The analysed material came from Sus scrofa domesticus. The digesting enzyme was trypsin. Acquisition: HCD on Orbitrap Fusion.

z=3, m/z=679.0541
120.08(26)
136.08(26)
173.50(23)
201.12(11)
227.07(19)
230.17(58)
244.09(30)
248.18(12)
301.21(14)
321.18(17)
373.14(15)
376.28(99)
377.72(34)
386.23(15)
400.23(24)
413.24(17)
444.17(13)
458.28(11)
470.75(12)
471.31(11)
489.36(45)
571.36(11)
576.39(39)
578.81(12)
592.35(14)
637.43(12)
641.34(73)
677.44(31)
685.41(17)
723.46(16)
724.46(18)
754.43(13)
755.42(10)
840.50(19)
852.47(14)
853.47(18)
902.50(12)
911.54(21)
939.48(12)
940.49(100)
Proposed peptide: (+229.16)-APQDLADLAAYTSLK(+229.16)
Est. probability: 99%
Modifications: a TMT 6/10/11-plex tag on the N-terminus and a TMT 6/10/11-plex tag on K15
Molecular formula: C86[13C]8H153N19[15N]2O28
Calculated monoisotopic mass: 2034.1403 Da
Precursor error: +0.1 ppm
Matched intensity: 61%
Bond coverage: 11 of 14
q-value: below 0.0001
Precursor neutral mass: 2034.140 Da
Order not fixed by the main ion series: P2-Q3, A6-D7, L8-A9
Ion assignments: [(136.08, "immonium Y"), (201.12, "internal-SL"), (230.17, "whole tag"), (244.09, "internal-QD"), (301.21, "b1"), (376.28, "y1"), (413.24, "internal-LADL"), (489.36, "y2"), (576.39, "y3"), (641.34, "b4"), (677.44, "y4"), (754.43, "b5"), (755.42, "y12++"), (840.50, "y5"), (911.54, "y6"), (940.49, "b7")]